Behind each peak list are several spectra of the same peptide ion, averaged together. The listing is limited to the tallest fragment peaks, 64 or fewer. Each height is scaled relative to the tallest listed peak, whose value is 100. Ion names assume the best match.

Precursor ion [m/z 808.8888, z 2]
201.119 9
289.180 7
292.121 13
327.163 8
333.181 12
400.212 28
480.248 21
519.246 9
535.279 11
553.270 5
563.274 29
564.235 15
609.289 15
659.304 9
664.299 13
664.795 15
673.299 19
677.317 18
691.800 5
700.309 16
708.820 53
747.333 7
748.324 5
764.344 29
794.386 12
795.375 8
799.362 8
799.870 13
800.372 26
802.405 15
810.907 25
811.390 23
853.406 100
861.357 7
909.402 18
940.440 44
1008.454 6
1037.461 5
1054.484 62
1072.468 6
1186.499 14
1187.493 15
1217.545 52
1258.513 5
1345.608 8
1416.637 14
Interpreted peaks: 333.181 = y3 +TGR | 480.248 = y4 +F | 609.289 = y5 +E | 853.406 = y7 +PF | 940.440 = y8 +S | 1054.484 = y9 +N | 1217.545 = y10 +Y | 1345.608 = y11 +Q | 673.299 = y11^2 | 1416.637 = y12 +A | 708.820 = y12^2 | 201.119 = b2 +TV | 400.212 = b4 +AQ | 563.274 = b5 +Y | 677.317 = b6 +N | 764.344 = b7 +S | 1008.454 = b9 +PF | 1037.461 = y9-NH3 | 664.299 = y11-H2O^2 | 664.795 = y11-NH3^2 | 700.309 = y12-NH3^2 | 659.304 = b6-H2O | 747.333 = b7-NH3 | 535.279 = a5 | 799.870 = precursor-H2O^2 | 800.372 = precursor-NH3^2 | 292.121 = internal-QY | 748.324 = b7-NH3 isotope
Leading candidate: TVAQYNSPFEFTGR - 99%
Molecular formula: C73H105N19O23
Calculated mass: 1615.7631 Da
Matched intensity: 76%

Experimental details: This one is from Zea mays. The method of fragmentation was CID.